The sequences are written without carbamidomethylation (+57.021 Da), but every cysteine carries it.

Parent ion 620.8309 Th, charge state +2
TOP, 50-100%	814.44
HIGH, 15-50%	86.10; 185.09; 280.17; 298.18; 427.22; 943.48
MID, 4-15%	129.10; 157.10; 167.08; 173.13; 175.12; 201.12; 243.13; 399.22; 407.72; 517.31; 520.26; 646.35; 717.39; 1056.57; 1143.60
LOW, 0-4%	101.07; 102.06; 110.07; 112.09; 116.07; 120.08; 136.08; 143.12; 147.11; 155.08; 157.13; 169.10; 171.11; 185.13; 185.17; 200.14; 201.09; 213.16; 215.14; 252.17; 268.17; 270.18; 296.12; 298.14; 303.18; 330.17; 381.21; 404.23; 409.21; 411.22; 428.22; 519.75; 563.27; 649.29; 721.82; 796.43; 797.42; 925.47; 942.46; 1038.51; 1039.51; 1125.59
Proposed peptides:
1. PSLEPAEITAGR (very high, 99%)
PTMs: none
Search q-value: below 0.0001
From protein: Acetyltransferase (FRAAL1305, Q0RR56)
Organism: Frankia alni
Observed mass: 1239.647 Da
Fragment assignments:
imm(L/I) 86.10
imm(E) 102.06
imm(R-17) 112.09
a2 157.10
b2-18 167.08
int(PA) 169.10
int(SL-28) 173.13
y1 175.12
b2 185.09
int(AE) 201.09
int(SL) 201.12
int(IT) 215.14
int(LE) 243.13
a3 270.18
b3-18 280.17
int(EPA) 298.14
b3 298.18
y3 303.18
int(SLE) 330.17
a4 399.22
y4 404.23
y8^2 407.72
b4-18 409.21
int(LEPA) 411.22
b4 427.22
y5 517.31
y6 646.35
y7 717.39
y8-18 796.43
y8-17 797.42
y8 814.44
y9-18 925.47
y9 943.48
y10 1056.57
y11-18 1125.59
y11 1143.60

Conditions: Sample from Frankia alni ACN14a. Sample conditions: strain: ACN14a. Protein digestion was performed with trypsin. Instrument for these spectra: Q Exactive.